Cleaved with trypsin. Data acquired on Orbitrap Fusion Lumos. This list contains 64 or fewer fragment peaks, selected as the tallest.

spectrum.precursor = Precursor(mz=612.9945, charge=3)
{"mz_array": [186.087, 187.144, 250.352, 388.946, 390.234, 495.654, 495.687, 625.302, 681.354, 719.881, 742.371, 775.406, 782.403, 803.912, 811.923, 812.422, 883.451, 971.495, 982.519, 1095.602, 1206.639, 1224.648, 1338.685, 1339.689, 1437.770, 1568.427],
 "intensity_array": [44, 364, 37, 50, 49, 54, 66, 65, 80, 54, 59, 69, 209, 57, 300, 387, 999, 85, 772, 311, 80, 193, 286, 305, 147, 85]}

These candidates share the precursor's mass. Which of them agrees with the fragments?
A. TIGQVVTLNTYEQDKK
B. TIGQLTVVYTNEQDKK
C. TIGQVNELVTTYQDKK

Chosen: C (TIGQVNELVTTYQDKK). Matched b and y ions stand at 4 for A, 3 for B and 11 for C.

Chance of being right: 99%
Annotation: int GQ = 186.087, a2 = 187.144, y3 = 390.234, y5 = 681.354, b7 = 742.371, y6 = 782.403, y14^2+ = 811.923, y14^2+ iso1 = 812.422, y7 = 883.451, y8 = 982.519, y9 = 1095.602, y10-H2O = 1206.639, y10 = 1224.648, y11 = 1338.685, y11 iso1 = 1339.689, y12 = 1437.770